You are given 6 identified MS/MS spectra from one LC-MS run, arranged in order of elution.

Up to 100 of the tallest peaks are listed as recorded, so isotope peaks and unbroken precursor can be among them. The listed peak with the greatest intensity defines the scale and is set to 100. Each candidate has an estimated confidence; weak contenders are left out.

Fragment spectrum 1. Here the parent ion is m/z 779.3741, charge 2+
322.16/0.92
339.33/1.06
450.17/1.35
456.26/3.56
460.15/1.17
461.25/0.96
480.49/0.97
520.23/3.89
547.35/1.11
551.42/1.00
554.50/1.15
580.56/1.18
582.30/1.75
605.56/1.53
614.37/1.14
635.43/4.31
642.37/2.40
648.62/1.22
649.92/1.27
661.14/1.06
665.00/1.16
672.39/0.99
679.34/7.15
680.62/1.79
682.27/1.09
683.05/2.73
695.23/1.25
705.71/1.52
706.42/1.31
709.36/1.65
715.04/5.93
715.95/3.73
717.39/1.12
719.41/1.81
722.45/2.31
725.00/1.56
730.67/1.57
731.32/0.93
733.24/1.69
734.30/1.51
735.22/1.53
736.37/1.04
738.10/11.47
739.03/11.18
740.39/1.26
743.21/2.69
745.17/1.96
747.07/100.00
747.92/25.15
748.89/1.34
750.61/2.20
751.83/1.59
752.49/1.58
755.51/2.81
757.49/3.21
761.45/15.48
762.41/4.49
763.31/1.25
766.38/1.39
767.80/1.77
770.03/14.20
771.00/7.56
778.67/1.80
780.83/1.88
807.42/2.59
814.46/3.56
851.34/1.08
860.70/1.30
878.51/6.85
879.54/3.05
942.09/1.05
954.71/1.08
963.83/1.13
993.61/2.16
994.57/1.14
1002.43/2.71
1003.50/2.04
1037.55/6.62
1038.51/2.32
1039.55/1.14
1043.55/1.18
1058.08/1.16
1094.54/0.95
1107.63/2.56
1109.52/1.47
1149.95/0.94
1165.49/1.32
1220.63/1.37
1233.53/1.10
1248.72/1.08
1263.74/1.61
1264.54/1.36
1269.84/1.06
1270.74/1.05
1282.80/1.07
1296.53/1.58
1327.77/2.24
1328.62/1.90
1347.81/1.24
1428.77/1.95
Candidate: KTGYNDATADM[Oxidation]VVR with an M+1 precursor
Match confidence: 99%
Chemical formula: C64H105N19O24S | Residues the ladder does not order: G3-Y4, T8-A9, M11-V12, V13-R14
Labelled peaks:
* 520.23 = y4
* 635.43 = y5
* 642.37 = b12^2
* 679.34 = b6
* 715.04 = y13^2
* 722.45 = a7
* 770.03 = p-18^2
* 807.42 = y7
* 878.51 = y8
* 879.54 = y8+i
* 993.61 = y9
* 994.57 = y9+i
* 1037.55 = b10
* 1038.51 = b10+i
* 1107.63 = y10
* 1327.77 = y12
* 1328.62 = y12+i

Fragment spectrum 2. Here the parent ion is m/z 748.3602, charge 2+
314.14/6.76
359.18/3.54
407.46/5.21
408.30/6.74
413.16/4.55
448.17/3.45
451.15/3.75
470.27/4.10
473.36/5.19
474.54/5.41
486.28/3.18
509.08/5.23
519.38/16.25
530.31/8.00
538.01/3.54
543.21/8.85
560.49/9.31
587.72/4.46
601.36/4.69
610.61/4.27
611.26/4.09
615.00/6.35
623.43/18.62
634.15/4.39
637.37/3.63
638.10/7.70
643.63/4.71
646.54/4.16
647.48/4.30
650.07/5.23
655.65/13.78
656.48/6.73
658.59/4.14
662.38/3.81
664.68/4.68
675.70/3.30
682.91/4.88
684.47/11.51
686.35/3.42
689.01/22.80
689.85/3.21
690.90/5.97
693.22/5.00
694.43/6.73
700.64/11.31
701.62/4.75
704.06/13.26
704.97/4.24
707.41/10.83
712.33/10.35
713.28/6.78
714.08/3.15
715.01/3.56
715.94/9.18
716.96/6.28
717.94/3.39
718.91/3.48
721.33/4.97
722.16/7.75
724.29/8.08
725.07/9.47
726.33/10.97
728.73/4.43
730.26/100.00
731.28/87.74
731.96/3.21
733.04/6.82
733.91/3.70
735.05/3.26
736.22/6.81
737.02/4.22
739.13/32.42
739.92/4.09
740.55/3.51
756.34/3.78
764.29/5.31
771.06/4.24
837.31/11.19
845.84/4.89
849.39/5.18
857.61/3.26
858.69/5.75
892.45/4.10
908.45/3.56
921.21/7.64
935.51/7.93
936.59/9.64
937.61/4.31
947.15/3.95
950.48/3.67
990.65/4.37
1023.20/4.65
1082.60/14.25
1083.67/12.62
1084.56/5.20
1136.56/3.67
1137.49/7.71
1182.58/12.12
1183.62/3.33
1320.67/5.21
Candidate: NAQVM[Oxidation]YNQGNALR with an M+1 precursor
Match confidence: 90%
Chemical formula: C61H99N21O21S | Residues the ladder does not order: N1-A2, Y6-N7, A11-L12
Labelled peaks:
* 314.14 = b3
* 359.18 = y3
* 413.16 = b4
* 473.36 = y4
* 530.31 = y5
* 543.21 = b5-17
* 560.49 = b5
* 655.65 = y11^2
* 739.13 = p-18^2
* 837.31 = b7
* 935.51 = y8
* 1082.60 = y9
* 1136.56 = b10
* 1320.67 = b12

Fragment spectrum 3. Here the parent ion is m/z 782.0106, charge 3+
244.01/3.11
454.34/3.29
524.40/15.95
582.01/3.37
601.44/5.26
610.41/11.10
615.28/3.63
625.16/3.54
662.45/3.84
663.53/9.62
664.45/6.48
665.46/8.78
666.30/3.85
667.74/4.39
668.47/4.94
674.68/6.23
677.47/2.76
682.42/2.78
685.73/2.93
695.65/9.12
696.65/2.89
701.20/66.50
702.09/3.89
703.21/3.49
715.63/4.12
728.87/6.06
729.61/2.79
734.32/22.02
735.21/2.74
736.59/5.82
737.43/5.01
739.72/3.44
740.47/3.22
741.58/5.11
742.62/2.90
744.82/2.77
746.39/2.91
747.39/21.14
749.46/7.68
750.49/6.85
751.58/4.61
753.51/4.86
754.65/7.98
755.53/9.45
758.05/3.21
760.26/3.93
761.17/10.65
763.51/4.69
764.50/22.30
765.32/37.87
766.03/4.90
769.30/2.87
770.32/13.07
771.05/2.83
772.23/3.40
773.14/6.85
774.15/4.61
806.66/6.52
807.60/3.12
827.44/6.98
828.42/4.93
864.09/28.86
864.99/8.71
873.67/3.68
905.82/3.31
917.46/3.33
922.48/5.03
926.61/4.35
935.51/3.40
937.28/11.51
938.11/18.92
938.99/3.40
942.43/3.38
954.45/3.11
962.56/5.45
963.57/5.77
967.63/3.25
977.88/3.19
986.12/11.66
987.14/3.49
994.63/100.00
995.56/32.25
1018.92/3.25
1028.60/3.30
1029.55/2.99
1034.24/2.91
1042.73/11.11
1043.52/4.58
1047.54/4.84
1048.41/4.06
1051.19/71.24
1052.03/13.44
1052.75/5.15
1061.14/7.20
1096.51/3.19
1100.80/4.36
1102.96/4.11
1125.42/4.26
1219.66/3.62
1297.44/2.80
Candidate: SGVLNM[Oxidation]NDYDGN[Deamidated]GYYFNAGKK
Match confidence: 98%
Chemical formula: C102H146N26O36S | Residues the ladder does not order: S1-G2, N7-D10, G11-N12, G13-Y14, Y15-K21
Labelled peaks:
* 244.01 = b3
* 524.40 = y9^2
* 610.41 = y11^2
* 663.53 = y17^3
* 701.20 = y18^3
* 734.32 = y19^3
* 827.44 = y7
* 864.09 = y15^2
* 937.28 = y16^2
* 994.63 = y17^2
* 1047.54 = y9
* 1048.41 = y9+i
* 1051.19 = y18^2
* 1125.42 = b10
* 1219.66 = y11
* 1297.44 = b12

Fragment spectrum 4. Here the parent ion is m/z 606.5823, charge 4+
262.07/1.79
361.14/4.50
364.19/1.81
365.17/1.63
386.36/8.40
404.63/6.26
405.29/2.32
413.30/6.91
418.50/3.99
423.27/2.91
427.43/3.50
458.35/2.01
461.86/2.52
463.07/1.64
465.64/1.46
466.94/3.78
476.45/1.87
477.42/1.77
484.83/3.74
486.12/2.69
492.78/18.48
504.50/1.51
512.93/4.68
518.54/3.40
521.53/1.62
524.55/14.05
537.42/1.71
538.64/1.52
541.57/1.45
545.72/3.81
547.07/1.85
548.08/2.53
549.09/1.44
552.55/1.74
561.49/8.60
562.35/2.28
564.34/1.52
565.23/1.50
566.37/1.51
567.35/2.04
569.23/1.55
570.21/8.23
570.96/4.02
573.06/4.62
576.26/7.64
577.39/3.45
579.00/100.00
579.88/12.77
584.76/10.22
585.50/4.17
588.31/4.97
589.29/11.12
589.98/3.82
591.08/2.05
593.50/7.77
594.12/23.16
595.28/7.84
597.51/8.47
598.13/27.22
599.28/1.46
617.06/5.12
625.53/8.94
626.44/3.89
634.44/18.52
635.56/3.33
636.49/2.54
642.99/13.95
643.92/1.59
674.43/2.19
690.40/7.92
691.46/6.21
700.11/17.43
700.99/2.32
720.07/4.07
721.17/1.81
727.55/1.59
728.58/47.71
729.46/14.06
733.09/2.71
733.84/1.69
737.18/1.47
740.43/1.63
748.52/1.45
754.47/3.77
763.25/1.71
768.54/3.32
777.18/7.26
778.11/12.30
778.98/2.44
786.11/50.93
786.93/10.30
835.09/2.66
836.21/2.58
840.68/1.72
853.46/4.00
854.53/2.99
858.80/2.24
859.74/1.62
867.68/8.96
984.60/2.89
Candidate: LLHIVNYN[Deamidated]GNQPEFALGKPIGK
Match confidence: 85%
Alternative assignments: LLHIVNYNGN[Deamidated]QPEFALGKPIGK 5%
The peaks do not settle the modification site.
Chemical formula: C112H175N29O31 | Residues the ladder does not order: L1-V5, P12-K22
Labelled peaks for the leading candidate:
* 386.36 = y11^3
* 524.55 = y15^3 or y5-18
* 576.26 = b5
* 577.39 = b5+i
* 579.00 = y11^2
* 625.53 = b11-18^2
* 634.44 = b11^2
* 642.99 = y12^2
* 690.40 = b6
* 700.11 = y13^2
* 728.58 = y14^2
* 786.11 = y15^2
* 853.46 = b7
* 867.68 = y16^2

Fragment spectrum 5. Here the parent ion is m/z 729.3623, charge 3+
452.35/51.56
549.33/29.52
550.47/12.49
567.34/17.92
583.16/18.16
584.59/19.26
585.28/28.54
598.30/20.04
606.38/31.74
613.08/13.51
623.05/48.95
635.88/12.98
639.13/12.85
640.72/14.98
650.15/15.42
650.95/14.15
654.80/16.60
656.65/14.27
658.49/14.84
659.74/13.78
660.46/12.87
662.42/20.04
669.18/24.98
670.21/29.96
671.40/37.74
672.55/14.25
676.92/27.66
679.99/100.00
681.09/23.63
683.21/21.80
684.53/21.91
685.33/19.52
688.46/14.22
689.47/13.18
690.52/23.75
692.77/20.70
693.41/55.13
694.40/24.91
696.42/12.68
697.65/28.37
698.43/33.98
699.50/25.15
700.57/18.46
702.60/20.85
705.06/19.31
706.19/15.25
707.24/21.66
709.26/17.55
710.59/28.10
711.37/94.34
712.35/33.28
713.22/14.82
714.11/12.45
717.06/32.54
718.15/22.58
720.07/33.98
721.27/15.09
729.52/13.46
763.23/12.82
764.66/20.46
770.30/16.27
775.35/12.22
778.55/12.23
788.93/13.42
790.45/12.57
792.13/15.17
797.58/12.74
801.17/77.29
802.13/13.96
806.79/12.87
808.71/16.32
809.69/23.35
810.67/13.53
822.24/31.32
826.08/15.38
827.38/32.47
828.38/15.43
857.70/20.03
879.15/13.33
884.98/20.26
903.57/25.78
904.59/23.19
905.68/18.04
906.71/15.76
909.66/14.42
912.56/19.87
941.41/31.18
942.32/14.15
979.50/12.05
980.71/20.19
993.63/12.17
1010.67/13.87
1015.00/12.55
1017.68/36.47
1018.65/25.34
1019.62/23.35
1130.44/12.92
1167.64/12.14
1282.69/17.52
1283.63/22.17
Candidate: GEGDLILENPEDPLSGGMTIK with an M+1 precursor
Match confidence: 99%
Chemical formula: C93H153N23O35S | Residues the ladder does not order: G1-L5, P10-E11, G17-K21
Labelled peaks:
* 452.35 = y9^2
* 549.33 = y5
* 550.47 = y5+i
* 567.34 = b6-18
* 585.28 = b6
* 606.38 = y6
* 623.05 = y12^2
* 679.99 = y13^2
* 690.52 = b13^2
* 693.41 = y7
* 694.40 = y7+i
* 698.43 = b7
* 790.45 = b15^2
* 801.17 = y15^2
* 827.38 = b8
* 828.38 = b8+i
* 857.70 = y16^2
* 903.57 = y9
* 941.41 = b9
* 942.32 = b9+i
* 1167.64 = b11
* 1282.69 = b12

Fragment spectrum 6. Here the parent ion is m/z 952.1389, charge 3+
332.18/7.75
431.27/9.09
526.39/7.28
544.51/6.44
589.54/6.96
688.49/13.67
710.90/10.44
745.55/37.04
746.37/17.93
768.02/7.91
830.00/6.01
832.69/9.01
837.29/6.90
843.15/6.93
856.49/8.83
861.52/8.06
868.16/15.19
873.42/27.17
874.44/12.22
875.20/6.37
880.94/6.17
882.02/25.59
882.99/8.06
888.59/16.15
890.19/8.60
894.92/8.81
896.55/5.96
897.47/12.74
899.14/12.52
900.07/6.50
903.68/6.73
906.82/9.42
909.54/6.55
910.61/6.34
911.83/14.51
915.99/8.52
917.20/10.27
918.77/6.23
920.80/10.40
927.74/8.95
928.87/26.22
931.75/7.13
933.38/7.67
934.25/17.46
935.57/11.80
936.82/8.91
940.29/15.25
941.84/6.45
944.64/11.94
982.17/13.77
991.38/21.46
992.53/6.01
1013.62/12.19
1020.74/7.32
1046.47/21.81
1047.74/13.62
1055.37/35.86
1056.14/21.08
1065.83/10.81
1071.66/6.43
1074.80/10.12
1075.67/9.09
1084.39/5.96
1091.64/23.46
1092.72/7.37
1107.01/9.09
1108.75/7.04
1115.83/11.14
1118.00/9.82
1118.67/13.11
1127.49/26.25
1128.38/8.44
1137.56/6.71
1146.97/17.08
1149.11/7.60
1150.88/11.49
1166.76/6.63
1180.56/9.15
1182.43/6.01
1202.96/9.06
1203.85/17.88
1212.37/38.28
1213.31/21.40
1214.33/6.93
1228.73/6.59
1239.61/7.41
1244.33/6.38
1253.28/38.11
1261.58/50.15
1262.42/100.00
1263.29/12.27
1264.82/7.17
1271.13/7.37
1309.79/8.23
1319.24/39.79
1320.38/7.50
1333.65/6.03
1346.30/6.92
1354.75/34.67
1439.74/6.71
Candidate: ARDILM[Oxidation]SSATDIDEEVFAQGSGIVNAK with an M+1 precursor
Match confidence: 98%
Chemical formula: C120H197N33O45S | Residues the ladder does not order: A1-T10, D11-E14, N25-K27
Labelled peaks:
* 332.18 = y3
* 431.27 = y4
* 526.39 = y5-18
* 544.51 = y5
* 688.49 = y7
* 745.55 = y8
* 746.37 = y8+i
* 768.02 = b14^2
* 832.69 = b15^2
* 856.49 = y9-17
* 882.02 = b16^2
* 896.55 = y17^2
* 944.64 = y10
* 991.38 = b18^2
* 1055.37 = b19^2
* 1091.64 = y11
* 1092.72 = y11+i
* 1118.00 = b21-18^2
* 1127.49 = b21^2
* 1212.37 = b23^2
* 1261.58 = b24^2
* 1309.79 = b25-18^2

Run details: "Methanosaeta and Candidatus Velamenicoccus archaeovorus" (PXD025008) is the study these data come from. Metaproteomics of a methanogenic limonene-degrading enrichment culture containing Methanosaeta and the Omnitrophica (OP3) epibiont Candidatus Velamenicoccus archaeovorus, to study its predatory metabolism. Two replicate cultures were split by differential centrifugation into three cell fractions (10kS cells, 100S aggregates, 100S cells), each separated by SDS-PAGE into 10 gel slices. Conditions of this sample: run type: fraction series; organism: Methanosaeta and Candidatus Velamenicoccus archaeovorus (enrichment culture); material: cells; medium: methanogenic medium with limonene as carbon source; fraction: gel slice 02. The sample was digested using trypsin. Acquisition details: instrument LTQ Orbitrap Velos, fragmentation CID. Fragments were measured at unit resolution, so match them within 0.5 m/z.